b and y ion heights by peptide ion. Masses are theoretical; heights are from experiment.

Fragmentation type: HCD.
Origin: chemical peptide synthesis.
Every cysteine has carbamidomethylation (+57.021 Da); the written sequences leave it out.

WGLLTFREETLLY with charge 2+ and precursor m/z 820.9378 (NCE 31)
	1346.710/999 (b11)
	244.108/789 (b2)
	295.165/779 (y2)
	617.317/659 (b10^2)
	357.192/629 (b3)
	1233.626/539 (b10)
	1171.599/480 (y9)
	182.081/450 (y1)
	1284.683/300 (y10)
	1132.579/230 (b9)
	673.859/180 (b11^2)
	1070.552/180 (y8)
	566.793/160 (b9^2)
	1459.794/150 (b12)
	470.276/130 (b4)
	1454.789/130 (y12)
	1397.767/90 (y11)
	923.483/80 (y7)
	730.401/70 (b12^2)
	874.493/70 (b7)
	1003.536/60 (b8)
	642.845/50 (y10^2)
	571.324/30 (b5)
	586.303/30 (y9^2)
	502.272/20 (b8^2)

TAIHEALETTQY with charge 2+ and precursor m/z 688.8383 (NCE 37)
	623.315/999 (b6)
	552.278/679 (b5)
	736.399/490 (b7)
	423.235/480 (b4)
	182.081/320 (y1)
	865.441/260 (b8)
	173.092/130 (b2)
	310.140/100 (y2)
	534.272/80 (b10^2)
	433.224/40 (b8^2)
	966.489/40 (b9)
	286.176/30 (b3)
	312.161/30 (b6^2)
	368.703/20 (b7^2)
	411.187/20 (y3)

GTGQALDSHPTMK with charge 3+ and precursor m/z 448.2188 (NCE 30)
	476.254/999 (y4)
	815.372/679 (y7)
	500.250/500 (y9^2)
	159.076/440 (b2)
	464.731/430 (y8^2)
	999.493/340 (y9)
	700.345/330 (y6)
	408.189/320 (y7^2)
	928.456/260 (y8)
	350.676/220 (y6^2)
	147.113/210 (y1)
	592.790/170 (y11^2)
	278.153/140 (y2)
	613.313/100 (y5)
	379.201/90 (y3)
	238.631/50 (y4^2)
	307.160/50 (y5^2)
	564.279/40 (y10^2)

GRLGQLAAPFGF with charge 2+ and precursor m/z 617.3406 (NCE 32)
	767.452/999 (b8)
	467.229/430 (y4)
	696.415/290 (b7)
	166.086/210 (y1)
	223.108/180 (y2)
	1011.573/150 (b10)
	370.176/100 (y3)
	1068.595/100 (b11)
	538.266/70 (y5)
	625.378/70 (b6)
	512.294/50 (b5)
	384.235/40 (b4)
	348.711/30 (b7^2)
	432.756/30 (b9^2)
	214.130/10 (b2)

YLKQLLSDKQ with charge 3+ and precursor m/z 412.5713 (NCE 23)
	477.230/999 (y4)
	481.271/859 (b8^2)
	590.314/509 (y5)
	646.392/430 (b5)
	480.280/390 (y8^2)
	536.822/220 (y9^2)
	533.308/150 (b4)
	275.171/90 (y2)
	390.198/90 (y3)
	277.155/80 (b2)
	323.700/70 (b5^2)
	147.076/60 (y1)
	380.242/60 (b6^2)
	295.661/50 (y5^2)
	703.398/50 (y6)
	239.119/40 (y4^2)
	352.203/20 (y6^2)
	405.250/20 (b3)
	831.457/20 (y7)

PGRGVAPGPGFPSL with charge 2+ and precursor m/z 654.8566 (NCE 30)
	316.187/999 (y3)
	993.526/869 (b11)
	538.310/370 (b6)
	497.267/330 (b11^2)
	423.733/280 (b10^2)
	846.458/210 (b10)
	692.384/160 (b8)
	771.404/160 (y8)
	132.102/100 (y1)
	219.134/100 (y2)
	155.081/90 (b2)
	617.329/80 (y6)
	467.272/70 (b5)
	545.793/60 (b12^2)
	395.222/40 (b9^2)
	463.255/40 (y4)
	346.696/30 (b8^2)
	635.362/30 (b7)
	842.441/30 (y9)
	311.183/20 (b3)
	520.277/20 (y5)
	674.351/20 (y7)
	789.437/20 (b9)

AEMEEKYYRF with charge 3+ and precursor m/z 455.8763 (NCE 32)
	648.314/999 (y4)
	485.251/509 (y3)
	905.452/490 (y6)
	776.409/480 (y5)
	166.086/470 (y1)
	583.271/350 (y8^2)
	201.087/340 (b2)
	1034.494/330 (y7)
	647.792/140 (y9^2)
	322.187/130 (y2)
	453.229/100 (y6^2)
	517.751/70 (y7^2)

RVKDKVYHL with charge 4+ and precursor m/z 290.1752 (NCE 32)
	269.161/999 (y2)
	256.177/599 (b2)
	499.299/470 (b4)
	432.224/340 (y3)
	250.153/290 (b4^2)
	384.272/260 (b3)
	132.102/210 (y1)
	531.293/160 (y4)
	314.200/100 (b5^2)
	627.394/100 (b5)
	363.735/30 (b6^2)
	659.388/30 (y5)